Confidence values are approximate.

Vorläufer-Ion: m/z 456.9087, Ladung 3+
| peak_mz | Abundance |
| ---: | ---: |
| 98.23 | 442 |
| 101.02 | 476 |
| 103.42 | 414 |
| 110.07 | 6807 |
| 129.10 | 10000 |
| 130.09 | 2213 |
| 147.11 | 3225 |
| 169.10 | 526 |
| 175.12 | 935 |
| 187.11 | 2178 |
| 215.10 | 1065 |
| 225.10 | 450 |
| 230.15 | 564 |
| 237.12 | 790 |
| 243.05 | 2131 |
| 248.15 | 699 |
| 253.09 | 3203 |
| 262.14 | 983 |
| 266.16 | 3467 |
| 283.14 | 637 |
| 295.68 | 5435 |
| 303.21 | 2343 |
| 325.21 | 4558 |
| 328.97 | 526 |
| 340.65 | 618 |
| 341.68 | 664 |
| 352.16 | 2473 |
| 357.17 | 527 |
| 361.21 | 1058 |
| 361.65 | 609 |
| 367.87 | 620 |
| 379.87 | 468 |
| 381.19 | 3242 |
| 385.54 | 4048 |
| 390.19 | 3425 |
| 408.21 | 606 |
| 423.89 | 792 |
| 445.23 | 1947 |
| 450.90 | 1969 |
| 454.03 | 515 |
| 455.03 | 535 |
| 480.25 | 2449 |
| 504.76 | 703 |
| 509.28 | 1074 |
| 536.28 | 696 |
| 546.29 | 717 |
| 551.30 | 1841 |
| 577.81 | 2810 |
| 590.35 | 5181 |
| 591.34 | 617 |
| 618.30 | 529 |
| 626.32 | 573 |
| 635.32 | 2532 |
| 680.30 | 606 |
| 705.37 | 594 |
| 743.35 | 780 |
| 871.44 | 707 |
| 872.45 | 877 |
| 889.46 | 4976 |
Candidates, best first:
1. VDHKPSN(deam)TKVDK (very high, 99%)
Mods: deamidation on N7; Formula: C58H97N17O21; Calculated mass: 1367.7045 Da; Explained intensity: 75%
Ions assigned:
110.07 imm(H)
129.10 y1-18
130.09 y1-17
147.11 y1
187.11 a2
215.10 b2
225.10 internal DH-28
230.15 internal TK
253.09 internal DH
262.14 y2
266.16 internal HK
295.68 y5^2
352.16 b3
361.21 y3
381.19 b7-18^2
385.54 y10^3
390.19 b7^2
423.89 y11^3
445.23 y8^2
450.90 p-18^3
480.25 b4
504.76 b9^2
509.28 y9^2
577.81 y10^2
590.35 y5
626.32 y11-18^2
635.32 y11^2
705.37 y6
889.46 y8

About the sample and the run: Source species: Homo sapiens. Fragmentation method: HCD.